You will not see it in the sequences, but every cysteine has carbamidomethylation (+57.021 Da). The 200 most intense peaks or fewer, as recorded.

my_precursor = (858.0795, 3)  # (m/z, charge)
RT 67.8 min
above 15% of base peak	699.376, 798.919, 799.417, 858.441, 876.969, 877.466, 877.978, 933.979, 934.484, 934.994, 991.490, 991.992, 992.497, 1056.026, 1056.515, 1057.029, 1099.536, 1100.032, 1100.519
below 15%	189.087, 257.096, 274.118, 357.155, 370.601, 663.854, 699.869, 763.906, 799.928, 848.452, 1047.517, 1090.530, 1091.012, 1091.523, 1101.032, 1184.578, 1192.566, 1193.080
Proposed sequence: TSWSEDNGVAQAGMRPQPLAATER, fairly high, 90%
Mods: none | Calculated monoisotopic mass: 2571.2136 Da | Error: +1.2 ppm | Source protein: Uncharacterized protein (RvY_02388-1, A0A1D1UMW5) | Residues: 330-353 | Protein's organism: Ramazzottius varieornatus | Order not shown by the fragments: T1-S2, A10-Q11, G13-R24
Peak identities: 189.087 -> b2, 274.118 -> SW internal, 357.155 -> b3-H2O, 663.854 -> y12(2+), 699.376 -> y13(2+), 798.919 -> y15(2+), 799.417 -> y15(2+) M+1, 848.452 -> y16(2+), 876.969 -> y17(2+), 877.466 -> y17(2+) M+1, 933.979 -> y18(2+), 934.484 -> y18(2+) M+1, 934.994 -> y18(2+) M+2, 991.490 -> y19(2+), 991.992 -> y19(2+) M+1, 992.497 -> y19(2+) M+2, 1047.517 -> y20-NH3(2+), 1056.026 -> y20(2+), 1090.530 -> y21-H2O(2+), 1091.012 -> y21-NH3(2+), 1091.523 -> y21-NH3(2+) M+1, 1099.536 -> y21(2+), 1100.032 -> y21(2+) M+1, 1192.566 -> y22(2+)

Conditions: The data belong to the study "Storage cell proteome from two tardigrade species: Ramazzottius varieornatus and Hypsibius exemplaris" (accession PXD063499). The study covers Ramazzottius varieornatus and Hypsibius exemplaris. The enzyme used for digestion was trypsin. MS/MS on Orbitrap Exploris 480, fragmentation by HCD.